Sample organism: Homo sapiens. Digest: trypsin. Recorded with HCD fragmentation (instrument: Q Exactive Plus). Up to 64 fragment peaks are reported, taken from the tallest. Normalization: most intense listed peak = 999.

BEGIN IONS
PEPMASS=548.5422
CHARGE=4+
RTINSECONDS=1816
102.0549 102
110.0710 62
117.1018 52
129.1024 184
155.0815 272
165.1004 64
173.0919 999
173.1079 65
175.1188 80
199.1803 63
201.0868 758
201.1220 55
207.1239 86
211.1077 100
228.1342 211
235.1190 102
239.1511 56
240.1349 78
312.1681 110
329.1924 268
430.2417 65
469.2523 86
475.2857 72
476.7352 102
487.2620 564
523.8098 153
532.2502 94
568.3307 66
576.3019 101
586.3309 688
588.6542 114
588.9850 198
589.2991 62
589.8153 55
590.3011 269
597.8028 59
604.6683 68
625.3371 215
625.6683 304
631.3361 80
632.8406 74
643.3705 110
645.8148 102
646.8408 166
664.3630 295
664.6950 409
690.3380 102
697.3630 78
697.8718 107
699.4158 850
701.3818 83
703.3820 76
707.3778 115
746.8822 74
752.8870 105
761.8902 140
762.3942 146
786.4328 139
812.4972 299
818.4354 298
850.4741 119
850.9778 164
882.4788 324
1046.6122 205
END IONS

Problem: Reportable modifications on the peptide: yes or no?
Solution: Yes. Present: deamidation on Q7 and oxidation on M8.

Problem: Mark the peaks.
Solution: a2 (173.0919), y7 (699.4158), b2 (201.0868), y6 (586.3309), y5 (487.2620), y18+++ isotope (664.6950), y16++ (882.4788), y8 (812.4972), y15++ (818.4354), y18+++ (664.3630), internal-PG (155.0815), y3 (329.1924), internal-VQ (228.1342), y10 (1046.6122), y16+++ isotope (588.9850), y16-CH4SO++ isotope (850.9778), y10++ (523.8098), y14++ isotope (762.3942), y14++ (761.8902), y15-CH4SO++ (786.4328), y16-CH4SO++ (850.4741), y19+++ (707.3778), y16+++ (588.6542), y3-NH3 (312.1681), y14-H2O++ (752.8870), imm E (102.0549), b12++ (690.3380), internal-PH (235.1190), internal-PH-CO (207.1239), y5-H2O (469.2523), y17+++ (631.3361), y1 (175.1188), y13++ (697.3630), b13++ (746.8822), y9++ (475.2857), y4 (430.2417), y3++ (165.1004), imm H (110.0710)

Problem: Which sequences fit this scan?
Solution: AEVQKLQ(+0.98)M(+15.99)EAPHIIVGTPGR [firm, 98%]

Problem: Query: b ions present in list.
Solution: b2, b12 and b13.

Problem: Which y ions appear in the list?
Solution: y1, y3, y4, y5, y6, y7, y8, y9, y10, y13, y14, y15, y16, y17, y18 and y19.